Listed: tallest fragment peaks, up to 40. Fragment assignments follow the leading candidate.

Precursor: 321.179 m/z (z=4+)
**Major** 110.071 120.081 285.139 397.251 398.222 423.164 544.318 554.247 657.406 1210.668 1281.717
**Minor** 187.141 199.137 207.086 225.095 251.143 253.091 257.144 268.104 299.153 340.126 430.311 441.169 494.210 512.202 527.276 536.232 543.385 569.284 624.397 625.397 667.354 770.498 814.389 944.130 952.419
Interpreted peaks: 110.071 imm(H) | 120.081 imm(F) | 397.251 y3+ | 441.169 internal DHST | 512.202 b5+ | 544.318 y4+ | 657.406 y5+ | 770.498 y6+ | 1210.668 y10+
What it could be:
1. ADHSTLLFHLK, 99%
Modified residues: none; Explained intensity: 36%; Observed mass: 1280.687 Da; Order not shown by the fragments: D2-T5, H9-K11

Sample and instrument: Digestion enzyme: trypsin.